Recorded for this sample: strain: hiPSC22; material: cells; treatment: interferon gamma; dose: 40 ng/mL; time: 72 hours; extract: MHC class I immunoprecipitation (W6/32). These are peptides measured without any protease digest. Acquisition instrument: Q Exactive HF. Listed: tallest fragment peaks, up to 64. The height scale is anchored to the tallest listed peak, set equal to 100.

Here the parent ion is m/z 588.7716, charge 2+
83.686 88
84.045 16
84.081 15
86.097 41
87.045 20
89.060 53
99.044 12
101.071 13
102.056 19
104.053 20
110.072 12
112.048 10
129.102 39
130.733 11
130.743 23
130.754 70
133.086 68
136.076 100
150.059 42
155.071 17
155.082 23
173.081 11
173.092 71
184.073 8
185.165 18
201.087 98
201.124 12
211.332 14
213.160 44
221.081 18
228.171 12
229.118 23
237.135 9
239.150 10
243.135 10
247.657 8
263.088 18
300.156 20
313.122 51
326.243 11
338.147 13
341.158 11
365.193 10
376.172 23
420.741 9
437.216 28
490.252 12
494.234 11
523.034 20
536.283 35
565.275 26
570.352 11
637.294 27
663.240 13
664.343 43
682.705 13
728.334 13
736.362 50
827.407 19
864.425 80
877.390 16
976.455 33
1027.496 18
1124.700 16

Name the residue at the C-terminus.
Methionine (M).

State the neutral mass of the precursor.
1175.529 Da, found by subtracting 1.00728 from the m/z and multiplying the difference by 2.

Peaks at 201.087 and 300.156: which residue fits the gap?
The spacing comes out at 99.069. That corresponds to valine (V), residue mass 99.068.

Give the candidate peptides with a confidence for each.
1) AEVAEHVQYM - very strong

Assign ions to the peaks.
mz,ion
136.076,imm. Y
201.087,b2+
864.425,b8+
173.092,a2+
313.122,y2+
736.362,b7+
150.059,y1+
976.455,y8+
437.216,internal VAEH
637.294,b6+
300.156,b3+
104.053,imm. M
102.056,imm. E
1027.496,b9+
84.045,imm. E-H2O
877.390,y7+
338.147,internal AEH
101.071,imm. Q
110.072,imm. H
494.234,internal EHVQ
365.193,internal HVQ

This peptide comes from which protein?
Geminin (GMNN, O75496), residues 142 to 151.

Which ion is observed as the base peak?
Ion: imm. Y. m/z: 136.076. Corresponds to the immonium ion of tyrosine.

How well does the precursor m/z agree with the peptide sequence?
Expected m/z 588.7713; deviation +0.5 ppm.